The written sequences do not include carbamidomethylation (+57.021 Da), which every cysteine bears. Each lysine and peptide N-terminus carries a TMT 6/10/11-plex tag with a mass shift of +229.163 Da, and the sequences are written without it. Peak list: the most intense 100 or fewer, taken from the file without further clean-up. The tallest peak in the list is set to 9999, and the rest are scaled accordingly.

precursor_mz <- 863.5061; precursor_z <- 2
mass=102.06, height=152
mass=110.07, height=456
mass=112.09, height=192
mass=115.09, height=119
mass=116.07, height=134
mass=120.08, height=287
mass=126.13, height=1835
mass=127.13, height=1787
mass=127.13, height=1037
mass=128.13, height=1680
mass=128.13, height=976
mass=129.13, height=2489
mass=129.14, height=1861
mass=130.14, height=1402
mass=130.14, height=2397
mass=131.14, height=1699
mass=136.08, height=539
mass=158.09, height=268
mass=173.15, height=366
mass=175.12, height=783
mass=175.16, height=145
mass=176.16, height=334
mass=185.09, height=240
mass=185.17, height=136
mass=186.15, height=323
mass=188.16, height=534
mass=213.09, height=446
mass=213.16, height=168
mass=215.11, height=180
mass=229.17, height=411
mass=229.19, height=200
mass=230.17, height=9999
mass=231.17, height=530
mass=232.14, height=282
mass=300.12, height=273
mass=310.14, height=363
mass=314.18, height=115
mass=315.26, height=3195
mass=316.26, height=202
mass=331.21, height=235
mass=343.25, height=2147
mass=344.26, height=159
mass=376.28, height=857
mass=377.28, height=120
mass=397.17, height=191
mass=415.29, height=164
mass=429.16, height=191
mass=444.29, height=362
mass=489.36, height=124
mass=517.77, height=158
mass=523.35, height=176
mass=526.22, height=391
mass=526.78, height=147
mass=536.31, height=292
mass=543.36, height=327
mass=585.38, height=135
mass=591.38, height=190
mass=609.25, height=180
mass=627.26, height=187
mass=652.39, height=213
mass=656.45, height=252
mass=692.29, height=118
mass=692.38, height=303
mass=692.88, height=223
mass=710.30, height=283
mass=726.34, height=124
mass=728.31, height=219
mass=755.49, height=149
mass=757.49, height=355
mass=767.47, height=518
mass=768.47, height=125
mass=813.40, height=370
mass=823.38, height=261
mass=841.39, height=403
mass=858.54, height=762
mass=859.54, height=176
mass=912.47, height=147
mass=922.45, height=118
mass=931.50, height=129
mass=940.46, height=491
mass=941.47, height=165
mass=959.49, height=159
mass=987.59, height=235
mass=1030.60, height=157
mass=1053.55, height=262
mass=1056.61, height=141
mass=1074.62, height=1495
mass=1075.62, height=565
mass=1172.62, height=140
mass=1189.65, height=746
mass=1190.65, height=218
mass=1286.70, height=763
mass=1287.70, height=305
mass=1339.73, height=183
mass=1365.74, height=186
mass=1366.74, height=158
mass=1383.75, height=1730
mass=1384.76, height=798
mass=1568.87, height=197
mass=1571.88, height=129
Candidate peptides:
* IPPDSETTLVLVGR, secure
Modifications: only the fixed ones
Formula: C74[13C]4H133N18[15N]O24
Theoretical neutral mass: 1724.9875 Da
Intensity explained: 80%
Bonds covered: 13 of 13
Source protein: Band 3 anion transport protein (Slc4a1, P04919)
Location: 233-246
Organism: Mus musculus
Measured neutral mass: 1724.998 Da
Order taken from the database: none
Peak assignments: 102.06 = imm(E) | 112.09 = imm(R-NH3) | 126.13 = reporter ion | 127.13 = reporter ion | 127.13 = reporter ion | 128.13 = reporter ion | 128.13 = reporter ion | 129.13 = reporter ion | 129.14 = reporter ion | 130.14 = reporter ion | 130.14 = reporter ion | 131.14 = reporter ion | 158.09 = y1-NH3 | 175.12 = y1 | 215.11 = y2-NH3 | 230.17 = cleaved tag | 231.17 = cleaved tag isotope | 232.14 = y2 | 300.12 = int PDS | 310.14 = int PPD | 314.18 = y3-NH3 | 315.26 = a1 | 316.26 = a1 isotope | 331.21 = y3 | 343.25 = b1 | 344.26 = b1 isotope | 397.17 = int PPDS | 429.16 = int PDSE | 444.29 = y4 | 526.22 = int PPDSE | 543.36 = y5 | 627.26 = int PPDSET | 652.39 = b4 | 656.45 = y6 | 692.38 = y13 2+ | 692.88 = y13 2+ isotope | 757.49 = y7 | 858.54 = y8 | 859.54 = y8 isotope | 987.59 = y9 | 1056.61 = y10-H2O | 1074.62 = y10 | 1075.62 = y10 isotope | 1172.62 = y11-NH3 | 1189.65 = y11 | 1190.65 = y11 isotope | 1286.70 = y12 | 1287.70 = y12 isotope | 1365.74 = y13-H2O | 1366.74 = y13-H2O isotope | 1383.75 = y13 | 1384.76 = y13 isotope

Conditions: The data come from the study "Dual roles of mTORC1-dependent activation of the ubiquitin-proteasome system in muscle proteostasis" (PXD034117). This sample is of Mus musculus origin. Gastrocnemius or tibialis anterior lysed in SDC, trypsin digested, TMT 10-plex labeled, high-pH fractionated into 12 fractions; nanoLC (EASY-nLC 1000, C18, 90 min gradient) on Q Exactive HF, HCD. Recorded for this sample: material: skeletal muscle. Peptides were produced with trypsin as the protease. Spectra from Q Exactive HF.